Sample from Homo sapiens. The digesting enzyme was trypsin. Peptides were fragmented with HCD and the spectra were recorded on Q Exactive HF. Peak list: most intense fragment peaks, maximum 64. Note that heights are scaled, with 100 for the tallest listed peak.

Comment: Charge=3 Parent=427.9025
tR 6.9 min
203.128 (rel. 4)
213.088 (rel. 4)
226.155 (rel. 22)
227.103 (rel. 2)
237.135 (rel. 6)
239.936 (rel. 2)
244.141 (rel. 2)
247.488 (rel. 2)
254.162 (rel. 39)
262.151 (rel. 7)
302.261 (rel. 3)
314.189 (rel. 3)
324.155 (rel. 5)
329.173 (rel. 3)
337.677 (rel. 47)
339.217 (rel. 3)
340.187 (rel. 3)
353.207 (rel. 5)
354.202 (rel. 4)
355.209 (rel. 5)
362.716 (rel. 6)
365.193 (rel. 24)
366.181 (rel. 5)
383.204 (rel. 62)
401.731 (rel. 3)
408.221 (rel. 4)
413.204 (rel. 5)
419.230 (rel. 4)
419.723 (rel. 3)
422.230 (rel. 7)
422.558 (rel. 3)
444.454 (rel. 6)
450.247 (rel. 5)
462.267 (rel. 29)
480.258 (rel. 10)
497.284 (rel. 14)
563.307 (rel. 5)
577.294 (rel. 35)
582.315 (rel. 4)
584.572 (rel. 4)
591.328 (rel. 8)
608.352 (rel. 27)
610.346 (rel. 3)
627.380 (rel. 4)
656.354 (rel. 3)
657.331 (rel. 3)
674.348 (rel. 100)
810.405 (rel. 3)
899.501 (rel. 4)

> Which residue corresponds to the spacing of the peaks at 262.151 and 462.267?
With a residue mass of 200.116, lysine (K) with lactylation matches the gap of 200.116.

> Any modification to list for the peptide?
The answer is yes: lactylation on K8.

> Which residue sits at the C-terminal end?
Arginine, written R.

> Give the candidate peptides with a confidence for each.
RPEPKPDK[Lactyl]SR, probability 90%

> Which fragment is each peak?
213.088 = int PD, 226.155 = int PK, 227.103 = int PE, 237.135 = b(2)-NH3, 244.141 = y(2)-H2O, 254.162 = b(2), 262.151 = y(2), 324.155 = int PEP, 337.677 = y(5)^2, 353.207 = b(6)^2, 355.209 = a(3), 365.193 = b(3)-H2O, 366.181 = b(3)-NH3, 383.204 = b(3), 413.204 = int PDK[Lactyl], 422.230 = precursor-NH3^3, 450.247 = y(7)^2, 462.267 = y(3), 480.258 = b(4), 577.294 = y(4), 591.328 = b(5)-NH3, 608.352 = b(5), 674.348 = y(5), 899.501 = y(7)

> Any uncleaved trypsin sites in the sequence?
Zero missed sites.

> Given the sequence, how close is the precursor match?
The calculated m/z comes out at 427.9018, for an error of +1.5 ppm.

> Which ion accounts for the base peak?
Peak at m/z 674.348, assigned y(5): the last 5 residues (PDKSR), charge 1+.